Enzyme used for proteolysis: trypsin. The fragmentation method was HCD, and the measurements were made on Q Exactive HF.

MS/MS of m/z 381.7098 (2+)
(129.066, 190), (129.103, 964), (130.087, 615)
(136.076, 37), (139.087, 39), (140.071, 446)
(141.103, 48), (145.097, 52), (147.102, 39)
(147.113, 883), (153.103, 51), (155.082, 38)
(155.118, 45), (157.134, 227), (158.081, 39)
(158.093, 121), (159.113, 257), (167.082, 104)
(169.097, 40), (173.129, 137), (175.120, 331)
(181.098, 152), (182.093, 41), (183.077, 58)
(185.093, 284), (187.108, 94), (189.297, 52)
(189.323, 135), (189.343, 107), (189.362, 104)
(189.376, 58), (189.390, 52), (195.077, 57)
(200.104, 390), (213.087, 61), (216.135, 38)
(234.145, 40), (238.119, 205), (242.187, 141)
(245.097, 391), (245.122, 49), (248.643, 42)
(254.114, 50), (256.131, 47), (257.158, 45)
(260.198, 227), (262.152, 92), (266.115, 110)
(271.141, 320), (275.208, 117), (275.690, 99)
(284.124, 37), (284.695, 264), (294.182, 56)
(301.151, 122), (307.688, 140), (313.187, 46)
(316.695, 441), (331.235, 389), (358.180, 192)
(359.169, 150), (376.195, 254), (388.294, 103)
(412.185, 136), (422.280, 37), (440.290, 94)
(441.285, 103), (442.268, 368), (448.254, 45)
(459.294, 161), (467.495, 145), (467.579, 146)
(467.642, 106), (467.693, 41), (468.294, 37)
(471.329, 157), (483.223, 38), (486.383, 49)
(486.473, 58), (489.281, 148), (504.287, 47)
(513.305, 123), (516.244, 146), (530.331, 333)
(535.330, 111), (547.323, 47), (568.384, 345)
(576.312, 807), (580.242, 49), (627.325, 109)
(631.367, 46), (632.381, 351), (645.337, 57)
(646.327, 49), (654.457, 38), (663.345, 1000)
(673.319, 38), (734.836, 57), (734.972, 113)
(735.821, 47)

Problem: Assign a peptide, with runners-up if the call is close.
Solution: VSSINSR, 99%

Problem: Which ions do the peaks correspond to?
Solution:
663.345,y6
576.312,y5
175.120,y1
159.113,a2
376.195,y3
359.169,y3-NH3
489.281,y4
158.093,y1-NH3
187.108,b2
262.152,y2
645.337,y6-H2O
245.122,y2-NH3
256.131,b3-H2O
169.097,b2-H2O

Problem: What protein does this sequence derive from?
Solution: Exosome complex component CSL4 (EXOSC1, Q9Y3B2), residues 75 to 81.

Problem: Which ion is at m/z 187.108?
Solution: m/z 187.108 is identified as b2, representing the first 2 residues (VS), charge 1+.